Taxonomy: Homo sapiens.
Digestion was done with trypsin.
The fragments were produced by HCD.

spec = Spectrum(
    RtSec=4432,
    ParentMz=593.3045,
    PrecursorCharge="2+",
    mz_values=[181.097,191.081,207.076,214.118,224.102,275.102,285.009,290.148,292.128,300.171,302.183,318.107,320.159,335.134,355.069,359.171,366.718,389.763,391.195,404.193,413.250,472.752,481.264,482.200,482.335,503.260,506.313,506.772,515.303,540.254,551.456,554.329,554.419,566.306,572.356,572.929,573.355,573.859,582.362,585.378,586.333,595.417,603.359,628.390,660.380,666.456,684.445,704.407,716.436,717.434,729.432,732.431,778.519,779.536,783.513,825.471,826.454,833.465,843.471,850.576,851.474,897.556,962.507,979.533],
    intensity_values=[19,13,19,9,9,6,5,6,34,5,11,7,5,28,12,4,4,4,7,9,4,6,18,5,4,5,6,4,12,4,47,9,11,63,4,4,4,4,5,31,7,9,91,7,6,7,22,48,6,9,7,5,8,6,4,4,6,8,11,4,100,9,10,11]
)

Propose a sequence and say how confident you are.
[Carbamyl]-YQFTPAFLR [confident]

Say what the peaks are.
| m/z | ion |
|---|---|
| 603.359 | y5 |
| 302.183 | y5^2 |
| 704.407 | y6 |
| 851.474 | y7 |
| 979.533 | y8 |
| 207.076 | b1 |
| 335.134 | b2 |
| 482.200 | b3 |
| 586.333 | y5-NH3 |
| 833.465 | y7-H2O |
| 962.507 | y8-NH3 |
| 481.264 | y8-H2O^2 |
| 318.107 | b2-NH3 |

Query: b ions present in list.
b1, b2 and b3.

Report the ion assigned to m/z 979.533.
It is y8 at m/z 979.533: the last 8 residues (QFTPAFLR), charge 1+.